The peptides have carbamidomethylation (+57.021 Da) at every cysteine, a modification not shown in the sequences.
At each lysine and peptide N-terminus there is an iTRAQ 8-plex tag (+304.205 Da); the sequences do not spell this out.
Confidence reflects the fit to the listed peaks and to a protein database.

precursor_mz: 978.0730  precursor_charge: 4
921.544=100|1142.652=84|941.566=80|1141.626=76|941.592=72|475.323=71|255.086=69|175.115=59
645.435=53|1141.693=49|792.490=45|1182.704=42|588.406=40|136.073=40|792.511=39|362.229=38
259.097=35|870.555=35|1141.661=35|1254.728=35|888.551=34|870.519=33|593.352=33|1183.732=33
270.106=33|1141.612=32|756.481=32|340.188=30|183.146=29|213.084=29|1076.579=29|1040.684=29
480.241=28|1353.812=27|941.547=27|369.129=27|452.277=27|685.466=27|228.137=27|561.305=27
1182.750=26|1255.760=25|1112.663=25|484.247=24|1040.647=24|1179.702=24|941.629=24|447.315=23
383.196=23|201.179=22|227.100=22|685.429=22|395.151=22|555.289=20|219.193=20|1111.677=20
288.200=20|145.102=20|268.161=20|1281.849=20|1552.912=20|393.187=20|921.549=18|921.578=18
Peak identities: {"y2": 288.200, "y7": 685.429, "y8": 756.481, "y9": 870.519, "y10": 941.547, "y11": 1040.647, "y12": 1111.677, "y13": 1182.704, "b1": 362.229, "b2": 475.323, "b3": 588.406, "b4": 645.435, "b5": 792.490, "b6": 921.544, "b8": 1141.626, "b9": 1254.728, "a2": 447.315, "internal-GGL": 228.137, "internal-PEL": 340.188, "internal-LGPD": 383.196, "Imm-Y": 136.073}
Candidates, best first:
* GLLGFEYGIVQAPLGPDISGPELVAAVANAGGLGLLR 90%
Modified residues: only the fixed ones
Formula: C172[13C]7H290N45[15N]O51
Error: +23.3 ppm
Intensity explained: 37%
Cleavages seen: 16 of 36
Order not fixed by the main ion series: Y7-G8, V10-V24, G31-L35, L36-R37

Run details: Species: Arachis hypogaea. Sample conditions: run type: fraction series; material: shell; extract: high-pH reversed-phase peptide fraction; itraq channels: mixed treatment conditions. Digestion of the proteins employed trypsin. Run on TripleTOF 5600.